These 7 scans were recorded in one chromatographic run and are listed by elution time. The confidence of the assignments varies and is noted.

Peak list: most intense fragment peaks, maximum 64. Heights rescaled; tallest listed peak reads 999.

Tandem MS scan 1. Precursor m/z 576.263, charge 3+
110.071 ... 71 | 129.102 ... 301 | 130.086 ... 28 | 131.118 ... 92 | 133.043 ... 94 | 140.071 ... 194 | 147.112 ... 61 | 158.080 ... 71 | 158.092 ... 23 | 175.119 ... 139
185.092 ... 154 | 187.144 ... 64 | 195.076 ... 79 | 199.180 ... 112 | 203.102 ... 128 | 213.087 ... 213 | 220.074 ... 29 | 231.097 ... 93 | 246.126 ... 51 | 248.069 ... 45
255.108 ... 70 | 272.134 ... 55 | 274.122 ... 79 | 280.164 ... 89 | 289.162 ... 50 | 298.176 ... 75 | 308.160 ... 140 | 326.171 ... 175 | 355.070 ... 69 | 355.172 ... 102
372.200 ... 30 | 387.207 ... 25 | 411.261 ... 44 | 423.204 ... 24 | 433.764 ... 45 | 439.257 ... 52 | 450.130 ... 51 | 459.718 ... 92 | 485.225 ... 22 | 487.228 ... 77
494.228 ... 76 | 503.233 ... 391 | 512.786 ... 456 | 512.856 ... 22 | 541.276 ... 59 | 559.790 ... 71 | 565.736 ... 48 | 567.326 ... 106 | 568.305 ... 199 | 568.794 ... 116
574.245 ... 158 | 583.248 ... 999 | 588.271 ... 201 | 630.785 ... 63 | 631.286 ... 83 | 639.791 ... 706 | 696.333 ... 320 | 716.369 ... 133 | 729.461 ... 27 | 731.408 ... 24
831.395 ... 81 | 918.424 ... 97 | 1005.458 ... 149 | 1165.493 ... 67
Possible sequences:
* LEEGYESAMKDYYK as its M+1 isotope	40%
Labelled peaks:
110.071 ... 71 (unknown) | 129.102 ... 301 (y1-H2O) | 130.086 ... 28 (y1-NH3) | 131.118 ... 92 (unknown) | 133.043 ... 94 (unknown) | 140.071 ... 194 (unknown) | 147.112 ... 61 (y1) | 158.080 ... 71 (unknown) | 158.092 ... 23 (unknown) | 175.119 ... 139 (unknown)
185.092 ... 154 (unknown) | 187.144 ... 64 (unknown) | 195.076 ... 79 (unknown) | 199.180 ... 112 (unknown) | 203.102 ... 128 (unknown) | 213.087 ... 213 (unknown) | 220.074 ... 29 (unknown) | 231.097 ... 93 (unknown) | 246.126 ... 51 (unknown) | 248.069 ... 45 (unknown)
255.108 ... 70 (unknown) | 272.134 ... 55 (unknown) | 274.122 ... 79 (unknown) | 280.164 ... 89 (unknown) | 289.162 ... 50 (unknown) | 298.176 ... 75 (unknown) | 308.160 ... 140 (unknown) | 326.171 ... 175 (unknown) | 355.070 ... 69 (unknown) | 355.172 ... 102 (unknown)
372.200 ... 30 (unknown) | 387.207 ... 25 (unknown) | 411.261 ... 44 (unknown) | 423.204 ... 24 (unknown) | 433.764 ... 45 (unknown) | 439.257 ... 52 (unknown) | 450.130 ... 51 (unknown) | 459.718 ... 92 (y7++) | 485.225 ... 22 (unknown) | 487.228 ... 77 (unknown)
494.228 ... 76 (y8-H2O++) | 503.233 ... 391 (y8++) | 512.786 ... 456 (unknown) | 512.856 ... 22 (unknown) | 541.276 ... 59 (unknown) | 559.790 ... 71 (unknown) | 565.736 ... 48 (unknown) | 567.326 ... 106 (unknown) | 568.305 ... 199 (unknown) | 568.794 ... 116 (unknown)
574.245 ... 158 (b5-H2O) | 583.248 ... 999 (unknown) | 588.271 ... 201 (y4) | 630.785 ... 63 (unknown) | 631.286 ... 83 (unknown) | 639.791 ... 706 (unknown) | 696.333 ... 320 (unknown) | 716.369 ... 133 (y5) | 729.461 ... 27 (unknown) | 731.408 ... 24 (unknown)
831.395 ... 81 (unknown) | 918.424 ... 97 (y7) | 1005.458 ... 149 (y8) | 1165.493 ... 67 (unknown)

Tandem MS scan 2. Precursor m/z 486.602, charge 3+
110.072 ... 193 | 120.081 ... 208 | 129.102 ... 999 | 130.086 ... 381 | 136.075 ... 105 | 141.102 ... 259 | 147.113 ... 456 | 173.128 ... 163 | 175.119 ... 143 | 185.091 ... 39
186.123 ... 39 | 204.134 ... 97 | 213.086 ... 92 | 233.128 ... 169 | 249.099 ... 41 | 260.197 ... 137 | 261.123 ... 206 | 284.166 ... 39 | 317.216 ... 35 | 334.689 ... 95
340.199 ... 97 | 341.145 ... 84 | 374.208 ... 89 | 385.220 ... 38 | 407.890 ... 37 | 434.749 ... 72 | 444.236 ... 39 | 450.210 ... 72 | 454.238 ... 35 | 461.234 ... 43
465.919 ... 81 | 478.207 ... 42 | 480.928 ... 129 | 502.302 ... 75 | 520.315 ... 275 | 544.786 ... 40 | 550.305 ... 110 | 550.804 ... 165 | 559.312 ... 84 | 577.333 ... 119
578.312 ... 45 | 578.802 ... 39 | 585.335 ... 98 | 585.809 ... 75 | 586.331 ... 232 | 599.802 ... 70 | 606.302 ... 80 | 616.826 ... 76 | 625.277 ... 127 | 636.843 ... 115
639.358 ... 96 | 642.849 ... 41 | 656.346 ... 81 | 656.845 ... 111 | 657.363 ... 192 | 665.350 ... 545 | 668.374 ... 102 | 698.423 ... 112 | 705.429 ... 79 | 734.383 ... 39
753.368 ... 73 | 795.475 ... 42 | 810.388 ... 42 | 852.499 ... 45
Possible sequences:
* KPDQHFK(+57.02)PYLK	75%
Labelled peaks:
110.072 ... 193 (imm H) | 120.081 ... 208 (imm F) | 129.102 ... 999 (y1-H2O) | 130.086 ... 381 (y1-NH3) | 136.075 ... 105 (imm Y) | 141.102 ... 259 (unknown) | 147.113 ... 456 (y1) | 173.128 ... 163 (unknown) | 175.119 ... 143 (unknown) | 185.091 ... 39 (PD-CO internal)
186.123 ... 39 (unknown) | 204.134 ... 97 (unknown) | 213.086 ... 92 (PD internal) | 233.128 ... 169 (PY-CO internal) | 249.099 ... 41 (unknown) | 260.197 ... 137 (y2) | 261.123 ... 206 (PY internal) | 284.166 ... 39 (unknown) | 317.216 ... 35 (unknown) | 334.689 ... 95 (unknown)
340.199 ... 97 (unknown) | 341.145 ... 84 (PDQ internal) | 374.208 ... 89 (PYL internal) | 385.220 ... 38 (unknown) | 407.890 ... 37 (unknown) | 434.749 ... 72 (unknown) | 444.236 ... 39 (unknown) | 450.210 ... 72 (unknown) | 454.238 ... 35 (unknown) | 461.234 ... 43 (b7-NH3++)
465.919 ... 81 (unknown) | 478.207 ... 42 (PDQH internal) | 480.928 ... 129 (prec-NH3+++) | 502.302 ... 75 (y4-H2O) | 520.315 ... 275 (y4) | 544.786 ... 40 (unknown) | 550.305 ... 110 (unknown) | 550.804 ... 165 (unknown) | 559.312 ... 84 (y8++) | 577.333 ... 119 (unknown)
578.312 ... 45 (unknown) | 578.802 ... 39 (unknown) | 585.335 ... 98 (unknown) | 585.809 ... 75 (unknown) | 586.331 ... 232 (unknown) | 599.802 ... 70 (b9++) | 606.302 ... 80 (b5) | 616.826 ... 76 (y9++) | 625.277 ... 127 (PDQHF internal) | 636.843 ... 115 (unknown)
639.358 ... 96 (unknown) | 642.849 ... 41 (unknown) | 656.346 ... 81 (b10++) | 656.845 ... 111 (b10++ 13C) | 657.363 ... 192 (unknown) | 665.350 ... 545 (y10++) | 668.374 ... 102 (unknown) | 698.423 ... 112 (unknown) | 705.429 ... 79 (y5) | 734.383 ... 39 (unknown)
753.368 ... 73 (b6) | 795.475 ... 42 (unknown) | 810.388 ... 42 (PDQHFK(+57.02) internal) | 852.499 ... 45 (y6)

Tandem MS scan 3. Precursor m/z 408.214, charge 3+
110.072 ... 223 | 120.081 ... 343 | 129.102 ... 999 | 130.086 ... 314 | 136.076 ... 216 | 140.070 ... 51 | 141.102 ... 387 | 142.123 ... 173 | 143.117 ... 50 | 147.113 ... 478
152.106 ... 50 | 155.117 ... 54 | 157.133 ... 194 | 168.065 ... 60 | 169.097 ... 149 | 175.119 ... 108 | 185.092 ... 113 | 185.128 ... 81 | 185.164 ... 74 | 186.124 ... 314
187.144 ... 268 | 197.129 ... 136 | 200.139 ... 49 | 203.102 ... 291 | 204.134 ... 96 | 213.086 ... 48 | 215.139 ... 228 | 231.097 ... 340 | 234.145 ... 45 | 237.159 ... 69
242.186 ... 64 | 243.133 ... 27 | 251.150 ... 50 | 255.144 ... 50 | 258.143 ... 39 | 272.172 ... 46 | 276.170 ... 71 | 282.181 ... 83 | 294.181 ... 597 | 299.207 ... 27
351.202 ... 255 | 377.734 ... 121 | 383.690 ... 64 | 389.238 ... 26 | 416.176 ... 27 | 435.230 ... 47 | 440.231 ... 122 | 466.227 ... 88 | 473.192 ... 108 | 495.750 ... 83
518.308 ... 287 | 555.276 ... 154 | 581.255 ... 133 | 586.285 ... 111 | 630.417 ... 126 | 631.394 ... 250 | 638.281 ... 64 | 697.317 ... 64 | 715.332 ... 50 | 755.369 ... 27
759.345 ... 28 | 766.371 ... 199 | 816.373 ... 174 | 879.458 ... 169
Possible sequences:
* ITEIK(+57.02)DGDFK	65%
* ITEIKD(+57.02)GDFK	5%
Too few site-determining ions to place the modification firmly.
Labelled peaks (first sequence):
110.072 ... 223 (unknown) | 120.081 ... 343 (imm F) | 129.102 ... 999 (y1-H2O) | 130.086 ... 314 (y1-NH3) | 136.076 ... 216 (unknown) | 140.070 ... 51 (unknown) | 141.102 ... 387 (unknown) | 142.123 ... 173 (unknown) | 143.117 ... 50 (unknown) | 147.113 ... 478 (y1)
152.106 ... 50 (unknown) | 155.117 ... 54 (unknown) | 157.133 ... 194 (unknown) | 168.065 ... 60 (unknown) | 169.097 ... 149 (unknown) | 175.119 ... 108 (unknown) | 185.092 ... 113 (unknown) | 185.128 ... 81 (unknown) | 185.164 ... 74 (unknown) | 186.124 ... 314 (unknown)
187.144 ... 268 (a2) | 197.129 ... 136 (b2-H2O) | 200.139 ... 49 (unknown) | 203.102 ... 291 (unknown) | 204.134 ... 96 (unknown) | 213.086 ... 48 (unknown) | 215.139 ... 228 (b2) | 231.097 ... 340 (unknown) | 234.145 ... 45 (unknown) | 237.159 ... 69 (unknown)
242.186 ... 64 (unknown) | 243.133 ... 27 (unknown) | 251.150 ... 50 (unknown) | 255.144 ... 50 (unknown) | 258.143 ... 39 (unknown) | 272.172 ... 46 (unknown) | 276.170 ... 71 (y2-H2O) | 282.181 ... 83 (unknown) | 294.181 ... 597 (y2) | 299.207 ... 27 (unknown)
351.202 ... 255 (unknown) | 377.734 ... 121 (unknown) | 383.690 ... 64 (y6++) | 389.238 ... 26 (unknown) | 416.176 ... 27 (unknown) | 435.230 ... 47 (unknown) | 440.231 ... 122 (y7++) | 466.227 ... 88 (y4) | 473.192 ... 108 (unknown) | 495.750 ... 83 (y8-H2O++)
518.308 ... 287 (unknown) | 555.276 ... 154 (y9++) | 581.255 ... 133 (y5) | 586.285 ... 111 (unknown) | 630.417 ... 126 (unknown) | 631.394 ... 250 (unknown) | 638.281 ... 64 (unknown) | 697.317 ... 64 (unknown) | 715.332 ... 50 (unknown) | 755.369 ... 27 (unknown)
759.345 ... 28 (unknown) | 766.371 ... 199 (y6) | 816.373 ... 174 (unknown) | 879.458 ... 169 (y7)

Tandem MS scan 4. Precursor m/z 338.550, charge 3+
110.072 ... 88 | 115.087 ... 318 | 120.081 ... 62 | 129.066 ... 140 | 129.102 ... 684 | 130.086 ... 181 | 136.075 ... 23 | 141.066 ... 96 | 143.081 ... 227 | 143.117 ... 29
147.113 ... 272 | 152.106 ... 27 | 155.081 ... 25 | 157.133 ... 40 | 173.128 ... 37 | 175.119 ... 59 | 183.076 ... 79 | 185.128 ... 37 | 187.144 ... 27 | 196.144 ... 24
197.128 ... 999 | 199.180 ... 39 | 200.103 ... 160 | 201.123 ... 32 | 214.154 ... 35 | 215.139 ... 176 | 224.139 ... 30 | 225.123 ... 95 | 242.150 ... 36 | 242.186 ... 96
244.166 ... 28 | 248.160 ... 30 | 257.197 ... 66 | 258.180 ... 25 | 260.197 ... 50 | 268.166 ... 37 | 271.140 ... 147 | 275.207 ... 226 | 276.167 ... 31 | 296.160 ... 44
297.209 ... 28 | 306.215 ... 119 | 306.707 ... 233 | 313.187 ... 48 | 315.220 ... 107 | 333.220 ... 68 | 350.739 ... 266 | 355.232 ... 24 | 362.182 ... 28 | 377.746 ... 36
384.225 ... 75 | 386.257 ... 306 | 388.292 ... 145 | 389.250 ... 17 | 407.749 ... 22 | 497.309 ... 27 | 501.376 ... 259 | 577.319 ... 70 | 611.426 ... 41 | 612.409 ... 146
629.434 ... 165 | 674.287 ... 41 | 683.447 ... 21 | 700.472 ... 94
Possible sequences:
* VAAAVDLIIK as its M+1 isotope	60%
Labelled peaks:
110.072 ... 88 (unknown) | 115.087 ... 318 (unknown) | 120.081 ... 62 (unknown) | 129.066 ... 140 (unknown) | 129.102 ... 684 (y1-H2O) | 130.086 ... 181 (y1-NH3) | 136.075 ... 23 (unknown) | 141.066 ... 96 (unknown) | 143.081 ... 227 (unknown) | 143.117 ... 29 (a2)
147.113 ... 272 (y1) | 152.106 ... 27 (unknown) | 155.081 ... 25 (unknown) | 157.133 ... 40 (unknown) | 173.128 ... 37 (unknown) | 175.119 ... 59 (unknown) | 183.076 ... 79 (unknown) | 185.128 ... 37 (unknown) | 187.144 ... 27 (y3++) | 196.144 ... 24 (unknown)
197.128 ... 999 (unknown) | 199.180 ... 39 (unknown) | 200.103 ... 160 (unknown) | 201.123 ... 32 (unknown) | 214.154 ... 35 (a3) | 215.139 ... 176 (unknown) | 224.139 ... 30 (b3-H2O) | 225.123 ... 95 (unknown) | 242.150 ... 36 (b3) | 242.186 ... 96 (y2-H2O)
244.166 ... 28 (unknown) | 248.160 ... 30 (unknown) | 257.197 ... 66 (unknown) | 258.180 ... 25 (unknown) | 260.197 ... 50 (y2) | 268.166 ... 37 (unknown) | 271.140 ... 147 (unknown) | 275.207 ... 226 (unknown) | 276.167 ... 31 (unknown) | 296.160 ... 44 (unknown)
297.209 ... 28 (unknown) | 306.215 ... 119 (unknown) | 306.707 ... 233 (unknown) | 313.187 ... 48 (b4) | 315.220 ... 107 (unknown) | 333.220 ... 68 (unknown) | 350.739 ... 266 (unknown) | 355.232 ... 24 (unknown) | 362.182 ... 28 (unknown) | 377.746 ... 36 (unknown)
384.225 ... 75 (unknown) | 386.257 ... 306 (unknown) | 388.292 ... 145 (unknown) | 389.250 ... 17 (unknown) | 407.749 ... 22 (unknown) | 497.309 ... 27 (unknown) | 501.376 ... 259 (unknown) | 577.319 ... 70 (unknown) | 611.426 ... 41 (unknown) | 612.409 ... 146 (unknown)
629.434 ... 165 (unknown) | 674.287 ... 41 (unknown) | 683.447 ... 21 (unknown) | 700.472 ... 94 (unknown)

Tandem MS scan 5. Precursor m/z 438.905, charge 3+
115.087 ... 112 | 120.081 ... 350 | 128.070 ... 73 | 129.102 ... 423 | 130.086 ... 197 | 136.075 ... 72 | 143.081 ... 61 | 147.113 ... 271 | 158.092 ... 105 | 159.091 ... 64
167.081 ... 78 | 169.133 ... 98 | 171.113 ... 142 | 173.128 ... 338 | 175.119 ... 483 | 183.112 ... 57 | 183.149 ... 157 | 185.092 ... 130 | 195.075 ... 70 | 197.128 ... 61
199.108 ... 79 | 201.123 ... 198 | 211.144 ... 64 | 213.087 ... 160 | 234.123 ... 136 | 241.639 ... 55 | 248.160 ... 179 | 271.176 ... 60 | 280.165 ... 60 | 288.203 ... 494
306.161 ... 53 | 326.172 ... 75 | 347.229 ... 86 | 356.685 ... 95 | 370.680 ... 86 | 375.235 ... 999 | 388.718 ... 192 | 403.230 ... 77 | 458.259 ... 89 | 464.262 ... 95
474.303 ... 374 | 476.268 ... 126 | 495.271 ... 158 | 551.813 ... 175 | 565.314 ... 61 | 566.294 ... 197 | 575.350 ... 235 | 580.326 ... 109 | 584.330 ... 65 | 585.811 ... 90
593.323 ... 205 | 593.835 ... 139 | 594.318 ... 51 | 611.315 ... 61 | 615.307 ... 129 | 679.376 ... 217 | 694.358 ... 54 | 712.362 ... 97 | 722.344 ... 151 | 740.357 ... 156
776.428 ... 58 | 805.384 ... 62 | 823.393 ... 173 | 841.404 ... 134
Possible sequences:
* (+26.02)-EGIREETVSLR	90%
PTMs: an acetaldehyde adduct on the N-terminus
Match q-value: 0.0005
Protein match: Proteasome subunit beta type-1 (PSMB1, P20618)
Labelled peaks:
115.087 ... 112 (unknown) | 120.081 ... 350 (unknown) | 128.070 ... 73 (a1) | 129.102 ... 423 (unknown) | 130.086 ... 197 (unknown) | 136.075 ... 72 (unknown) | 143.081 ... 61 (unknown) | 147.113 ... 271 (unknown) | 158.092 ... 105 (y1-NH3) | 159.091 ... 64 (unknown)
167.081 ... 78 (unknown) | 169.133 ... 98 (unknown) | 171.113 ... 142 (GI internal) | 173.128 ... 338 (TV-CO internal) | 175.119 ... 483 (y1) | 183.112 ... 57 (TV-H2O internal) | 183.149 ... 157 (unknown) | 185.092 ... 130 (a2) | 195.075 ... 70 (b2-H2O) | 197.128 ... 61 (unknown)
199.108 ... 79 (unknown) | 201.123 ... 198 (TV internal) | 211.144 ... 64 (unknown) | 213.087 ... 160 (b2) | 234.123 ... 136 (unknown) | 241.639 ... 55 (b4++) | 248.160 ... 179 (unknown) | 271.176 ... 60 (y2-NH3) | 280.165 ... 60 (unknown) | 288.203 ... 494 (y2)
306.161 ... 53 (b5++) | 326.172 ... 75 (b3) | 347.229 ... 86 (unknown) | 356.685 ... 95 (unknown) | 370.680 ... 86 (b6++) | 375.235 ... 999 (y3) | 388.718 ... 192 (unknown) | 403.230 ... 77 (unknown) | 458.259 ... 89 (unknown) | 464.262 ... 95 (b4-H2O)
474.303 ... 374 (y4) | 476.268 ... 126 (unknown) | 495.271 ... 158 (y8++) | 551.813 ... 175 (y9++) | 565.314 ... 61 (unknown) | 566.294 ... 197 (unknown) | 575.350 ... 235 (y5) | 580.326 ... 109 (y10++) | 584.330 ... 65 (unknown) | 585.811 ... 90 (unknown)
593.323 ... 205 (unknown) | 593.835 ... 139 (unknown) | 594.318 ... 51 (unknown) | 611.315 ... 61 (b5) | 615.307 ... 129 (unknown) | 679.376 ... 217 (unknown) | 694.358 ... 54 (unknown) | 712.362 ... 97 (a6) | 722.344 ... 151 (b6-H2O) | 740.357 ... 156 (b6)
776.428 ... 58 (unknown) | 805.384 ... 62 (unknown) | 823.393 ... 173 (b7-H2O) | 841.404 ... 134 (b7)

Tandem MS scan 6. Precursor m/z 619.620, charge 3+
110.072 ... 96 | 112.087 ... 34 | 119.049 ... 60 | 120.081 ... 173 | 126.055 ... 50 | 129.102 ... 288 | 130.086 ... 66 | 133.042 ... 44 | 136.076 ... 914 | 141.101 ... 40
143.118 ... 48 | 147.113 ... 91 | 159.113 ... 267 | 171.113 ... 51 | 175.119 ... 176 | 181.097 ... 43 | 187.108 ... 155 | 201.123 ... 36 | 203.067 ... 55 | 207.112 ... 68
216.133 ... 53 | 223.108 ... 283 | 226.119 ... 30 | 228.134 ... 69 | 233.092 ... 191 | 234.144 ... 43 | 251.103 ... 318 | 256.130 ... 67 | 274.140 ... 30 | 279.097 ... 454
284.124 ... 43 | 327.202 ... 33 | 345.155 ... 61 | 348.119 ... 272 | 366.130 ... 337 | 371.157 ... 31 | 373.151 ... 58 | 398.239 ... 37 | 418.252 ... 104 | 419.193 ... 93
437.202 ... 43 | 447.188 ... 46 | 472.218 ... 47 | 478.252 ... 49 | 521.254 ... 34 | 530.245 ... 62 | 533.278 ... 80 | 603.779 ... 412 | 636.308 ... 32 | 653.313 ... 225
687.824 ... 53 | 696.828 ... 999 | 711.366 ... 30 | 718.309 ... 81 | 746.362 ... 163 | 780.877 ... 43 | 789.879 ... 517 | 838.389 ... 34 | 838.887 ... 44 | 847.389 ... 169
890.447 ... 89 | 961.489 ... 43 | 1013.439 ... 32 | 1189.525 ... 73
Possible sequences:
* YDSVSVFN(-17.03)GAVSDDSRR	65%
Labelled peaks:
110.072 ... 96 (unknown) | 112.087 ... 34 (imm R-NH3) | 119.049 ... 60 (unknown) | 120.081 ... 173 (imm F) | 126.055 ... 50 (unknown) | 129.102 ... 288 (unknown) | 130.086 ... 66 (unknown) | 133.042 ... 44 (unknown) | 136.076 ... 914 (imm Y) | 141.101 ... 40 (unknown)
143.118 ... 48 (AV-CO internal) | 147.113 ... 91 (unknown) | 159.113 ... 267 (SV-CO internal) | 171.113 ... 51 (AV internal) | 175.119 ... 176 (y1) | 181.097 ... 43 (unknown) | 187.108 ... 155 (SV internal) | 201.123 ... 36 (unknown) | 203.067 ... 55 (DS internal) | 207.112 ... 68 (unknown)
216.133 ... 53 (unknown) | 223.108 ... 283 (unknown) | 226.119 ... 30 (unknown) | 228.134 ... 69 (GAV internal) | 233.092 ... 191 (unknown) | 234.144 ... 43 (unknown) | 251.103 ... 318 (a2) | 256.130 ... 67 (SVS-H2O internal) | 274.140 ... 30 (SVS internal) | 279.097 ... 454 (b2)
284.124 ... 43 (unknown) | 327.202 ... 33 (unknown) | 345.155 ... 61 (unknown) | 348.119 ... 272 (b3-H2O) | 366.130 ... 337 (b3) | 371.157 ... 31 (unknown) | 373.151 ... 58 (FN(-17.03)GA internal) | 398.239 ... 37 (unknown) | 418.252 ... 104 (y3) | 419.193 ... 93 (unknown)
437.202 ... 43 (unknown) | 447.188 ... 46 (b4-H2O) | 472.218 ... 47 (unknown) | 478.252 ... 49 (unknown) | 521.254 ... 34 (unknown) | 530.245 ... 62 (y10++) | 533.278 ... 80 (y4) | 603.779 ... 412 (y11++) | 636.308 ... 32 (unknown) | 653.313 ... 225 (y12++)
687.824 ... 53 (y13-H2O++) | 696.828 ... 999 (y13++) | 711.366 ... 30 (unknown) | 718.309 ... 81 (y6-NH3) | 746.362 ... 163 (y14++) | 780.877 ... 43 (y15-H2O++) | 789.879 ... 517 (y15++) | 838.389 ... 34 (y16-H2O++) | 838.887 ... 44 (y16-H2O++ 13C) | 847.389 ... 169 (y16++)
890.447 ... 89 (unknown) | 961.489 ... 43 (unknown) | 1013.439 ... 32 (unknown) | 1189.525 ... 73 (y11-NH3)

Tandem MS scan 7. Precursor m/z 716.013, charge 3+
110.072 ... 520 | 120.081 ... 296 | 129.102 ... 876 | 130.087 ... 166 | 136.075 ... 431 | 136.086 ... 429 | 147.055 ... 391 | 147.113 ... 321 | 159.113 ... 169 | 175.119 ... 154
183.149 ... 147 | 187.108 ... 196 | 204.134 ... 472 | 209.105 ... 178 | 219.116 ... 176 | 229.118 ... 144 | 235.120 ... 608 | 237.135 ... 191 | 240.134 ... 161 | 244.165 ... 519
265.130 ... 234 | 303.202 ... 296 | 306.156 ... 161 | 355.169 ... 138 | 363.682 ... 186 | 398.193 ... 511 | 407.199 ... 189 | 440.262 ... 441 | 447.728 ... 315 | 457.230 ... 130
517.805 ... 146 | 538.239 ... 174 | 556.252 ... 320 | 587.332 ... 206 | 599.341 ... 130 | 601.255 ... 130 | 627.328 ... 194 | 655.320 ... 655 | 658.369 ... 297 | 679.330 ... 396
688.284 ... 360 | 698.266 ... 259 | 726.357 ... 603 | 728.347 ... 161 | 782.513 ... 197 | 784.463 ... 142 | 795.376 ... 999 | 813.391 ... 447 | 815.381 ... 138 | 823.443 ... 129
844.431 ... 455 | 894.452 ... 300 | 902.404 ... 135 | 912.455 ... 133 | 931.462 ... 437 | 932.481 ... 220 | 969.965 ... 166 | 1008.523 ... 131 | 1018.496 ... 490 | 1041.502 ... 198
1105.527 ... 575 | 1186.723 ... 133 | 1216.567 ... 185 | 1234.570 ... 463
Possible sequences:
* (+26.02)-HTFSGVASVESSSGEAFHVGK	60%
Labelled peaks:
110.072 ... 520 (imm H) | 120.081 ... 296 (imm F) | 129.102 ... 876 (y1-H2O) | 130.087 ... 166 (y1-NH3) | 136.075 ... 431 (unknown) | 136.086 ... 429 (a1) | 147.055 ... 391 (unknown) | 147.113 ... 321 (y1) | 159.113 ... 169 (unknown) | 175.119 ... 154 (unknown)
183.149 ... 147 (unknown) | 187.108 ... 196 (y2-NH3) | 204.134 ... 472 (y2) | 209.105 ... 178 (unknown) | 219.116 ... 176 (unknown) | 229.118 ... 144 (VE internal) | 235.120 ... 608 (unknown) | 237.135 ... 191 (a2) | 240.134 ... 161 (unknown) | 244.165 ... 519 (unknown)
265.130 ... 234 (b2) | 303.202 ... 296 (y3) | 306.156 ... 161 (unknown) | 355.169 ... 138 (unknown) | 363.682 ... 186 (b7++) | 398.193 ... 511 (b8-H2O++) | 407.199 ... 189 (b8++) | 440.262 ... 441 (y4) | 447.728 ... 315 (b9-H2O++) | 457.230 ... 130 (y9-H2O++)
517.805 ... 146 (unknown) | 538.239 ... 174 (b5-H2O) | 556.252 ... 320 (b5) | 587.332 ... 206 (y5) | 599.341 ... 130 (unknown) | 601.255 ... 130 (unknown) | 627.328 ... 194 (a6) | 655.320 ... 655 (b6) | 658.369 ... 297 (y6) | 679.330 ... 396 (unknown)
688.284 ... 360 (unknown) | 698.266 ... 259 (unknown) | 726.357 ... 603 (b7) | 728.347 ... 161 (unknown) | 782.513 ... 197 (unknown) | 784.463 ... 142 (unknown) | 795.376 ... 999 (b8-H2O) | 813.391 ... 447 (b8) | 815.381 ... 138 (unknown) | 823.443 ... 129 (unknown)
844.431 ... 455 (y8) | 894.452 ... 300 (b9-H2O) | 902.404 ... 135 (unknown) | 912.455 ... 133 (b9) | 931.462 ... 437 (y9) | 932.481 ... 220 (unknown) | 969.965 ... 166 (unknown) | 1008.523 ... 131 (unknown) | 1018.496 ... 490 (y10) | 1041.502 ... 198 (b10)
1105.527 ... 575 (y11) | 1186.723 ... 133 (unknown) | 1216.567 ... 185 (y12-H2O) | 1234.570 ... 463 (y12)

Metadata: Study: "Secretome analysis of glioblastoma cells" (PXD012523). The origin of the sample is Homo sapiens. The study asks which proteins glioblastoma cells secrete under hypoxia in a PERK-dependent way. Conditioned serum-free media from LN308 cells were collected after 72 h under hypoxia or normoxia, with or without the PERK inhibitor GSK2606414, and analysed by label-free shotgun proteomics. Conditioned medium filtered and concentrated (10 kDa), ethanol-precipitated, trypsin in-solution digest, SPE desalting; 1 µg peptide on nano-RSLC C18 50 cm, 180 min gradient, Q Exactive Plus, DDA top15 HCD. Recorded for this sample: strain: LN308 glioblastoma cell line; material: conditioned medium (secretome); medium: serum-free DMEM; extract: ethanol-precipitated proteins, tryptic digest. The proteins were cleaved with trypsin. The method of fragmentation was HCD.